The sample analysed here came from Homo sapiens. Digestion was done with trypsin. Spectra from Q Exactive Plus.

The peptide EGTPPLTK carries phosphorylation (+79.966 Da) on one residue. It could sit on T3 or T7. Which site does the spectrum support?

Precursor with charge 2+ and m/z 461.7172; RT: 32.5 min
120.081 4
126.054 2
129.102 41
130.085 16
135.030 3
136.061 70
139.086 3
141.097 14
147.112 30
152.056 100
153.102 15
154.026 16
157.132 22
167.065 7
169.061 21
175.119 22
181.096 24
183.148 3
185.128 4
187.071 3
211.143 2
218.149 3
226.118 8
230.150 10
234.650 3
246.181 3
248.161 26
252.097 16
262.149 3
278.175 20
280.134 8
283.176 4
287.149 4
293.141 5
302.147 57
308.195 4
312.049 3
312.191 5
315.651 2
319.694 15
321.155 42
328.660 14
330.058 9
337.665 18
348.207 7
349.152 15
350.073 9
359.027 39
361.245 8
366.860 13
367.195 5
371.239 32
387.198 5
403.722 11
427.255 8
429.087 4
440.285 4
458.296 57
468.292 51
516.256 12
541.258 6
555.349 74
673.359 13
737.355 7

It sits on T3: EGT[+79.9663]PPLTK. ion(s): y2 at 248.161, y4 at 458.296 and y5 at 555.349 | fits: T3 | does not fit: T7.

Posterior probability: 0.99
Fragment ions: 147.112 -> y1, 248.161 -> y2, 361.245 -> y3, 458.296 -> y4, 555.349 -> y5, 278.175 -> y5^2, 187.071 -> b2, 129.102 -> y1-H2O, 130.085 -> y1-NH3, 230.150 -> y2-H2O, 440.285 -> y4-H2O, 319.694 -> y6-H3PO4^2, 348.207 -> y7-H3PO4^2, 169.061 -> b2-H2O, 350.073 -> b3-H2O, 308.195 -> internal-PPL, 312.191 -> internal-PLT